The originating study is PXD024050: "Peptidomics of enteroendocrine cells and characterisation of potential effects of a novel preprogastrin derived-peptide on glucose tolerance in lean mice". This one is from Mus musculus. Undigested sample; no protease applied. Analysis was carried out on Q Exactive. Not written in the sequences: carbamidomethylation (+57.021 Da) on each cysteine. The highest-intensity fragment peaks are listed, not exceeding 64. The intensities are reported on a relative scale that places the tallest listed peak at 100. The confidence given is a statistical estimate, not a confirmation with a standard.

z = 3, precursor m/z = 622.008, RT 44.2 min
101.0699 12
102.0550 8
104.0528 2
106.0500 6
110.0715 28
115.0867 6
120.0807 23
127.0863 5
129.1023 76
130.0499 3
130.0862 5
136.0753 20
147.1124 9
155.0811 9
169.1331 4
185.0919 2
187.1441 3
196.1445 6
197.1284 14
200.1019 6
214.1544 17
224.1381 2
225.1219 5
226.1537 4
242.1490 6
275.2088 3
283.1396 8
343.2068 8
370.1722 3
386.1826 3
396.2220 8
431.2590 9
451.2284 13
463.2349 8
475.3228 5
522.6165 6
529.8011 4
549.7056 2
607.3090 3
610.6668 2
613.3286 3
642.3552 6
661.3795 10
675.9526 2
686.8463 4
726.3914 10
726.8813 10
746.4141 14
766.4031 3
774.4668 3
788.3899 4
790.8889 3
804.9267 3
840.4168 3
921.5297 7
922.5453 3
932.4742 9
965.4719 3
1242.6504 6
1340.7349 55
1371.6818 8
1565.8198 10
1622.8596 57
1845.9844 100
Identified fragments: y1+ +K at 147.1124, y2+ +K at 275.2088, y4+ +LS at 475.3228, y6+ +AD at 661.3795, y7+ +I at 774.4668, y8+ +F at 921.5297, y9++ +H at 529.8011, y11++ +PQ at 642.3552, y12+ +G at 1340.7349, y14+ +PQ at 1565.8198, y14+++ at 522.6165, y15+ +G at 1622.8596, b2+ +QL at 242.1490, b4+ +GP at 396.2220, y1-H2O+ at 129.1023, y1-NH3+ at 130.0862, y13-NH3++ at 726.3914, b2-H2O+ at 224.1381, b2-NH3+ at 225.1219, b9-H2O++ at 463.2349, b13-H2O+ at 1371.6818, a1+ at 101.0699, a2+ at 214.1544, int(GP-CO) at 127.0863, int(GP) at 155.0811, int(GPQ) at 283.1396, imm(H) at 110.0715, imm(F) at 120.0807
Candidates, best first:
1) QLGPQGPQHFIADLSKK 0.99
Formula: C84H134N24O24
Share of listed intensity explained: 58%
Backbone bonds with an ion: 12 of 16
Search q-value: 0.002
Protein's organism: Mus musculus
Precursor neutral mass: 1863.002 Da